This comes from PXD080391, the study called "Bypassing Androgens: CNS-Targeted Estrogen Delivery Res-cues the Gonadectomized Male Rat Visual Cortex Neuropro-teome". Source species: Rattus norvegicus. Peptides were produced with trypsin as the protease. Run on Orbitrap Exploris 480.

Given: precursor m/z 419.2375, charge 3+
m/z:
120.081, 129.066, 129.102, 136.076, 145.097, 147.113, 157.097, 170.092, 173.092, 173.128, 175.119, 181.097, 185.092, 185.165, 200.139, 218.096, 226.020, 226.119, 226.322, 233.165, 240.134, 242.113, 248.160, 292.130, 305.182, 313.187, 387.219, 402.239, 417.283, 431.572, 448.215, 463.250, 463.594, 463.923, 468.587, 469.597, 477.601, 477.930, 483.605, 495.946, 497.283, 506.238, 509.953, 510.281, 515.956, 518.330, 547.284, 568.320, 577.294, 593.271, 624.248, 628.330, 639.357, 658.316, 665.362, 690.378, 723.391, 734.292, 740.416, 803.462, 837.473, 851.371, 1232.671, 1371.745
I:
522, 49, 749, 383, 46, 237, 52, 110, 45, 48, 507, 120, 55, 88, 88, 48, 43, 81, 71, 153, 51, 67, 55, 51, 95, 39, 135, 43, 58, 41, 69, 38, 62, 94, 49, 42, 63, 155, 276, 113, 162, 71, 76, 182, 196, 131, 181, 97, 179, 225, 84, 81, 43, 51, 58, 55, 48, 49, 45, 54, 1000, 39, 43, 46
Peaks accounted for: [(129.102, "y1-H2O"), (147.113, "y1"), (200.139, "a2"), (305.182, "y3"), (402.239, "y4"), (803.462, "y8")]
Putative peptide: INPQSSVKPSAK (prob. 90%)
Monoisotopic mass: 1254.6932 Da | Matched intensity: 15% | Bonds covered: 4 of 11 | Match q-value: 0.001 | Taxon: Rattus norvegicus | Precursor neutral mass: 1254.691 Da | Order taken from the database: I1-Q4, S5-K8, S10-A11